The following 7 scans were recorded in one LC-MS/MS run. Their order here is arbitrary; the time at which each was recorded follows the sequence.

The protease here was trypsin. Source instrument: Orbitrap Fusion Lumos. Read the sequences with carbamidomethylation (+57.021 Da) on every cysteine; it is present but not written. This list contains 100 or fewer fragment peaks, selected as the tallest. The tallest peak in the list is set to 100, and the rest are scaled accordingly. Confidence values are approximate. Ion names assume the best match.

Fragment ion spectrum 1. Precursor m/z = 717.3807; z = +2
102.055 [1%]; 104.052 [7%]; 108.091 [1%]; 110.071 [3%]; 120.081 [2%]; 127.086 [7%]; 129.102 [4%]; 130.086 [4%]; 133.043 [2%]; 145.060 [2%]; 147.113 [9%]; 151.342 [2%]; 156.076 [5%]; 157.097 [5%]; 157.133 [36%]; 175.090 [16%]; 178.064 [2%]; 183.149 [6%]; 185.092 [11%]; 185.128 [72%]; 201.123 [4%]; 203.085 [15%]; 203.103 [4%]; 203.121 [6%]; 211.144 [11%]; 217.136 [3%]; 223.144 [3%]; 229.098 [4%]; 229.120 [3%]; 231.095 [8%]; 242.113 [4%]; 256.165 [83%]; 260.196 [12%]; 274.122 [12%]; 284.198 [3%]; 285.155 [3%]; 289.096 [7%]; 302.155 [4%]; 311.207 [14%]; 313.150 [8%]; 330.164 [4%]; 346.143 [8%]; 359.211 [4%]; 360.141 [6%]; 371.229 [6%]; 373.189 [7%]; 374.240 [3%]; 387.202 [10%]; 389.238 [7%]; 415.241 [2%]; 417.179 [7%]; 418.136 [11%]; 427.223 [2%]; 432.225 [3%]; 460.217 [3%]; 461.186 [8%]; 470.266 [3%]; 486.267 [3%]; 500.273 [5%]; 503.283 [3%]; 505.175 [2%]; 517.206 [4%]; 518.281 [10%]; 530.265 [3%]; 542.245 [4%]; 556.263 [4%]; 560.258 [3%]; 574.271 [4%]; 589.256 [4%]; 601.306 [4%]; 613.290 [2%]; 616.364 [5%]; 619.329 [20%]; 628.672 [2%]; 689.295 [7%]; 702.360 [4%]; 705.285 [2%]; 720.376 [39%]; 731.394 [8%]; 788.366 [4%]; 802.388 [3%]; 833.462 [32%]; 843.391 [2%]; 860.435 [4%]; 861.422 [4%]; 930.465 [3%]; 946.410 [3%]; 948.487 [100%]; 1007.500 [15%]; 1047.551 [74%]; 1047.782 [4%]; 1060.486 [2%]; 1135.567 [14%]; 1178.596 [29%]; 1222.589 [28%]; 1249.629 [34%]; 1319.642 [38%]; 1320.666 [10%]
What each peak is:
y1	147.11
y2	260.20
y3	389.24
y4	518.28
y5	619.33
y6	720.38
y7	833.46
y8	948.49
y9	1047.55
y10	1178.60
y11	1249.63
y12	1320.67
b2	185.13
b3	256.17
b4	387.20
b5	486.27
b6	601.31
y1-H2O	129.10
y1-NH3	130.09
y3-H2O	371.23
y4-H2O	500.27
y6-H2O	702.36
a2	157.13
a4	359.21
int. AM-CO	175.09
int. TT-H2O	185.09
int. DI-CO	201.12
int. AM	203.09
int. TT	203.10
int. DI	229.12
int. TE	231.10
int. AAM	274.12
int. AMV	302.16
int. DIT	330.16
int. MVD	346.14
int. TEE	360.14
int. AAMV	373.19
int. AMVD	417.18
int. TTEE	461.19
E immonium	102.06
M immonium	104.05
Putative peptide: LAAMVDITTEELK
Probability correct: 0.99
Apparently also in the isolation window: IPSGAFEDLENLK, 2+, precursor 716.87. Ions: b2 211.14, y3 374.24, y4 503.28, y5 616.36, y6 731.39, y7 860.44, y8 1007.50, y10 1135.57, y11 1222.59, y12 1319.64
Eluted at 12.3 min

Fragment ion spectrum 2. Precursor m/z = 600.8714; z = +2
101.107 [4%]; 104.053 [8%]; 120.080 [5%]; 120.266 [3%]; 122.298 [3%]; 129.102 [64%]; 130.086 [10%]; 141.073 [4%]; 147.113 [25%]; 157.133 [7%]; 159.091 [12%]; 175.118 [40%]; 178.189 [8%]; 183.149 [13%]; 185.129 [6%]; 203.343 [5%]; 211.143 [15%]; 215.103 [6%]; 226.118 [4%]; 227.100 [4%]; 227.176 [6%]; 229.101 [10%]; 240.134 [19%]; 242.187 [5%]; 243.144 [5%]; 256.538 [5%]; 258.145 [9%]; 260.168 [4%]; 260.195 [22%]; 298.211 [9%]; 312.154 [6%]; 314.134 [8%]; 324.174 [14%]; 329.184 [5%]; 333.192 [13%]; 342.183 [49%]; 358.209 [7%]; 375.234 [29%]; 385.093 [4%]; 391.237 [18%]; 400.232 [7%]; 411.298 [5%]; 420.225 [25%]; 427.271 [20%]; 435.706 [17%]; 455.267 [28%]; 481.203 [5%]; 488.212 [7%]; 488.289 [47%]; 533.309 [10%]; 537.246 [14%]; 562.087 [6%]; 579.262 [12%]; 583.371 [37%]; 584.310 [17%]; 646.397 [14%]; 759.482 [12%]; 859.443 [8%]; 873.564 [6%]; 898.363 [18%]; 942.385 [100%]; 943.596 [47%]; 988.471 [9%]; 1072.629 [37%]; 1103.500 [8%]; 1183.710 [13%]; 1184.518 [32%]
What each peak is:
y1	147.11
y2	333.19
y3	420.23
y4	533.31
y5	646.40
y6	759.48
y8	943.60
y9	1072.63
b2	258.15
b3	329.18
y1-H2O	129.10
y1-NH3	130.09
b2-H2O	240.13
b3-NH3	312.15
a1	101.11
int. ALL	298.21
int. ALLL	411.30
W immonium	159.09
Putative peptide: KEALLLLSWK
Probability correct: 0.99
Eluted at 11.8 min

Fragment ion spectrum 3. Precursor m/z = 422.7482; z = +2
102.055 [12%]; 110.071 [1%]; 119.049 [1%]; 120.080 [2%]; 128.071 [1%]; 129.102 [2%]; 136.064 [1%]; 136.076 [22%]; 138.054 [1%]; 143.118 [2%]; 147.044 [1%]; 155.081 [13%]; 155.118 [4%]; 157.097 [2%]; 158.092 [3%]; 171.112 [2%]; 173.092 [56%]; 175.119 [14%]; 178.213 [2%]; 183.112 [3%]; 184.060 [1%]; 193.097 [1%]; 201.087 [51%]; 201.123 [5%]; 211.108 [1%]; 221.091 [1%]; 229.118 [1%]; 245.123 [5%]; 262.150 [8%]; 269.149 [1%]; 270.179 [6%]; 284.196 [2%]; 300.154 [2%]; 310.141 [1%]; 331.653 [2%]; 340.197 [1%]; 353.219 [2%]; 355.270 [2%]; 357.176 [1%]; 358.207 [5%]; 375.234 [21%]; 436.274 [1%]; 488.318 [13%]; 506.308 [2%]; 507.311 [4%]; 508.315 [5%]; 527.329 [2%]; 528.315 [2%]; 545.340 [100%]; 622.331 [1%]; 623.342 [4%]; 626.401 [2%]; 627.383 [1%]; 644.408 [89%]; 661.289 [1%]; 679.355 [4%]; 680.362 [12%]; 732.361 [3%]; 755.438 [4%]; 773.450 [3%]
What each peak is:
y1	175.12
y2	262.15
y3	375.23
y4	488.32
y5	545.34
y6	644.41
y7	773.45
b2	201.09
b3	300.15
b4	357.18
y1-NH3	158.09
y2-NH3	245.12
y3-NH3	358.21
y5-H2O	527.33
y5-NH3	528.32
y6-H2O	626.40
y6-NH3	627.38
y7-H2O	755.44
a2	173.09
int. VG-CO	129.10
int. GL-CO	143.12
int. VG	157.10
int. GL	171.11
int. LS-H2O	183.11
int. LS	201.12
int. EV-H2O	211.11
int. EV	229.12
int. VGL	270.18
int. GLL	284.20
E immonium	102.06
Putative peptide: AEVGLLSR
Probability correct: 0.99
Eluted at 7.5 min

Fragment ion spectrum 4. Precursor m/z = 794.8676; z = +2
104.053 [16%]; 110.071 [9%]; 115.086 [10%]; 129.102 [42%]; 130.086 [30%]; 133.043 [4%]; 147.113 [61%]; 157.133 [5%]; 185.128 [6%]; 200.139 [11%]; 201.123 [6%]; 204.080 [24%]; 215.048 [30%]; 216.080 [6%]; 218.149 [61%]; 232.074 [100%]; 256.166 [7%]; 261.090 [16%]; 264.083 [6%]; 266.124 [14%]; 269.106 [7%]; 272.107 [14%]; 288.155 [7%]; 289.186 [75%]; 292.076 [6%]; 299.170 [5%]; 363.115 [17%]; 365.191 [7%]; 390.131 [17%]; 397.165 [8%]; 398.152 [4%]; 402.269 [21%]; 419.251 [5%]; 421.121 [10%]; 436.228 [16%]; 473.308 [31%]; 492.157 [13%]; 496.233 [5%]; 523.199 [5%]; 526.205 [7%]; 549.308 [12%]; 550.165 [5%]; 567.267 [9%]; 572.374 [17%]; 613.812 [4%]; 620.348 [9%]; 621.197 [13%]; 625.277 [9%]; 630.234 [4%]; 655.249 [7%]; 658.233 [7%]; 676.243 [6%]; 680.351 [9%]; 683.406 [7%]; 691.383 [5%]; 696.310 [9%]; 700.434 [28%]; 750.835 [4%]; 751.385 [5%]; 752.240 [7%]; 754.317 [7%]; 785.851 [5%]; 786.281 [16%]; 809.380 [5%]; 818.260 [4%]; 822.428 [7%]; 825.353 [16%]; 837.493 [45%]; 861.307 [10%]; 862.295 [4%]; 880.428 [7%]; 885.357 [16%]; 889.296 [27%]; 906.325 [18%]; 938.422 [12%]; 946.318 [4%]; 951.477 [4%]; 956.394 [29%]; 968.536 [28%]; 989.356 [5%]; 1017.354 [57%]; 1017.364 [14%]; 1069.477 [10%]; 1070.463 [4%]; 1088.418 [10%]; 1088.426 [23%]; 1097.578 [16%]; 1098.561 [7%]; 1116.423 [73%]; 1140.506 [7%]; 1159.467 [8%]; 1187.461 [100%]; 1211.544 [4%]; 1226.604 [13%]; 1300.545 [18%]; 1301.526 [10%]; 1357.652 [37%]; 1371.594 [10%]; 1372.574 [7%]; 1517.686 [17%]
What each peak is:
y1	147.11
y2	218.15
y3	289.19
y4	402.27
y5	473.31
y6	572.37
y7	700.43
y8	837.49
y8^2	419.25
y9	968.54
y10	1097.58
y11^2	613.81
y12	1357.65
y13	1517.69
b2	232.07
b3	363.12
b4	492.16
b5	621.20
b6	752.24
b7	889.30
b8	1017.35
b9	1116.42
b10	1187.46
b11	1300.55
b12	1371.59
y1-H2O	129.10
y1-NH3	130.09
y2-H2O	200.14
y2-NH3	201.12
y7-NH3	683.41
y13-NH3^2	750.84
a2	204.08
a7	861.31
a8	989.36
a9	1088.43
a10	1159.47
int. AI-CO	157.13
int. AI	185.13
int. AIA	256.17
int. ME	261.09
int. CM-CO	264.08
int. HQ	266.12
int. MH	269.11
int. CM	292.08
int. QVA	299.17
int. HQV	365.19
int. MEE	390.13
int. MHQ	397.17
int. CME	421.12
int. HQVA	436.23
int. MHQV	496.23
int. EMHQ	526.21
int. CMEE	550.17
M immonium	104.05
H immonium	110.07
C(cam) immonium	133.04
Putative peptide: ACMEEMHQVAIAAK
Probability correct: 0.99
Eluted at 6.9 min

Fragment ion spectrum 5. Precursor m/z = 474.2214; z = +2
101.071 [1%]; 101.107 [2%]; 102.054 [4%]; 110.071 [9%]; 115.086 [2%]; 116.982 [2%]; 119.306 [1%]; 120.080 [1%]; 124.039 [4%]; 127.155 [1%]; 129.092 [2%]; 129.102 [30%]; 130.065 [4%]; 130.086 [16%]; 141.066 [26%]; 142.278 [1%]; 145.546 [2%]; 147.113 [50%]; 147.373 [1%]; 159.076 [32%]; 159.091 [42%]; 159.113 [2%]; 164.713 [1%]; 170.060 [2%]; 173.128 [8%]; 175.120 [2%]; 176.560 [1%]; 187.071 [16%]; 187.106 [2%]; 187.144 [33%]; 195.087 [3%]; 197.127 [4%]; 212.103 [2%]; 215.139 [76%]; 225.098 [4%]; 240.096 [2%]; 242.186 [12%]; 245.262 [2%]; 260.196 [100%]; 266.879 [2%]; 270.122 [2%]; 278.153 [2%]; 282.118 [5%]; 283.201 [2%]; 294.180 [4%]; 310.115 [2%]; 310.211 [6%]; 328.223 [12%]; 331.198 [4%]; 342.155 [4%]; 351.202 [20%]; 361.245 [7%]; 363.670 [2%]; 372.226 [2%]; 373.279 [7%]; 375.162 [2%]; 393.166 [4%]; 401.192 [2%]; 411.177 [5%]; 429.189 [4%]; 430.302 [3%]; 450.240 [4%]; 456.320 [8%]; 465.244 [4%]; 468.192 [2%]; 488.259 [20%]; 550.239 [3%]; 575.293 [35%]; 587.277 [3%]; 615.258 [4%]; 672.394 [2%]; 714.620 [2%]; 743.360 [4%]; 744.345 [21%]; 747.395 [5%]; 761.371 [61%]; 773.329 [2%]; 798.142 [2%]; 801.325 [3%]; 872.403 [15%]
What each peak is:
y1	147.11
y2	294.18
y3	351.20
y4	488.26
y5	575.29
y6	761.37
b2	187.07
b7	801.33
y1-H2O	129.10
y1-NH3	130.09
y6-H2O	743.36
y6-NH3	744.35
y7-H2O	872.40
a2	159.08
a7	773.33
int. HG	195.09
int. SH	225.10
int. SHG	282.12
int. HGF	342.16
int. WSH-H2O	393.17
int. WSH	411.18
int. SHGF	429.19
K immonium	101.11
E immonium	102.05
H immonium	110.07
F immonium	120.08
W immonium	159.09
Putative peptide: GEWSHGFK
Probability correct: 0.99
Eluted at 4.3 min

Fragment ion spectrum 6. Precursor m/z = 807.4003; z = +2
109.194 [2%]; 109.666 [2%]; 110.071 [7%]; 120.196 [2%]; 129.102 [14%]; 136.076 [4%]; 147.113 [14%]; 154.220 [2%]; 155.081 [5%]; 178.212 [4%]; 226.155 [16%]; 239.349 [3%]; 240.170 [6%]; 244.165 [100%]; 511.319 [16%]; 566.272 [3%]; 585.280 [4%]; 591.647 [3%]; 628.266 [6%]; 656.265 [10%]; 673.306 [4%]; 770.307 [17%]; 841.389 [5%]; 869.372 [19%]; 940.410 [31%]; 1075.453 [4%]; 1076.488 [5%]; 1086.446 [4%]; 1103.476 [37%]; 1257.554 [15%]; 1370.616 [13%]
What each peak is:
y1	147.11
y2	244.17
y5	511.32
b7	656.27
b8	770.31
b9	869.37
b10	940.41
b11	1103.48
b13	1257.55
b14	1370.62
y1-H2O	129.10
y2-H2O	226.16
b11-NH3	1086.45
a7	628.27
int. PG	155.08
H immonium	110.07
Y immonium	136.08
Putative peptide: SSEGSAHNVAYPGIPK
Probability correct: 0.99
Eluted at 6.3 min

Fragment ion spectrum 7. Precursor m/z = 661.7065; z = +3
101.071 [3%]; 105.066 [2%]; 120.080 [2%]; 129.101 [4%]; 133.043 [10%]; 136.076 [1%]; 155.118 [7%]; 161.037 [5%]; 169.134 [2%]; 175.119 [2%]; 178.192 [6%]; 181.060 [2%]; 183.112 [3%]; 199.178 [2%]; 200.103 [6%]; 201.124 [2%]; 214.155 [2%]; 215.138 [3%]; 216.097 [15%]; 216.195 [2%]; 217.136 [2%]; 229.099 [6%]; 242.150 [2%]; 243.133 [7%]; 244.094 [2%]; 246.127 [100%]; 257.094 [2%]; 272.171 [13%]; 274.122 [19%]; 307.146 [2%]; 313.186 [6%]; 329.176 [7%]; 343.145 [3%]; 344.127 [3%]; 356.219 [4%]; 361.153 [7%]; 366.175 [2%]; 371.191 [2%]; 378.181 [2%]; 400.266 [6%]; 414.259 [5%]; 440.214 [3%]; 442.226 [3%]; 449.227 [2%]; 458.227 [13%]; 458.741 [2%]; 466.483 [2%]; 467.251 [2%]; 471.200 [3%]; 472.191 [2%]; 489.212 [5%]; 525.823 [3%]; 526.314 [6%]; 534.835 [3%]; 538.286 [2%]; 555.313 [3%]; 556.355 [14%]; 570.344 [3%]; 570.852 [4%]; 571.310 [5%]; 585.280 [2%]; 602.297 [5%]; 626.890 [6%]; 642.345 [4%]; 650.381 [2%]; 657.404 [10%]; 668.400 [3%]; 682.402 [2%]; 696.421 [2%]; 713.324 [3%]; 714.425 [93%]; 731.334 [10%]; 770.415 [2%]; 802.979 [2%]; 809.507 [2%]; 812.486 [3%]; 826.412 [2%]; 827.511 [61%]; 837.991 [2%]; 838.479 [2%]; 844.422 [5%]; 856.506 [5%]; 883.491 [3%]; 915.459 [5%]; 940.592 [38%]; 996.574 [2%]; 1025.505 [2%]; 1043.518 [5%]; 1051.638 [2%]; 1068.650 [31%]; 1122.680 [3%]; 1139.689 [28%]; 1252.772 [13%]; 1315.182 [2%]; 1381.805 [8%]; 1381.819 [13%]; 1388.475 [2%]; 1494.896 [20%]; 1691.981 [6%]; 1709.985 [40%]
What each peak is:
y1	175.12
y2	272.17
y3	400.27
y5	556.36
y6	657.40
y7	714.43
y8	827.51
y8^2	414.26
y9	940.59
y10	1068.65
y10^2	534.84
y11	1139.69
y11^2	570.34
y12	1252.77
y12^2	626.89
y13	1381.82
y14	1494.90
y16	1709.99
b2	274.12
b3	361.15
b4	489.21
b5	602.30
b6	731.33
b7	844.42
b8	915.46
b9	1043.52
y7-H2O	696.42
y10-H2O^2	525.82
y10-NH3^2	526.31
y13-H2O^2	682.40
y15-H2O^2	802.98
y16-H2O	1691.98
b3-H2O	343.15
b4-H2O	471.20
b6-H2O	713.32
b7-H2O	826.41
b9-H2O	1025.51
a1	133.04
a2	246.13
int. IS-H2O	183.11
int. AQ	200.10
int. IS	201.12
int. QL-CO	214.16
int. LE-CO	215.14
int. SQ	216.10
int. QL	242.15
int. LE	243.13
int. LAQ	313.19
int. LEL	356.22
int. QLE	371.19
int. ELAQ	442.23
int. SQLE	458.23
Q immonium	101.07
Putative peptide: CISQLELAQLIGTGVKPR
Probability correct: 0.99
Eluted at 13.2 min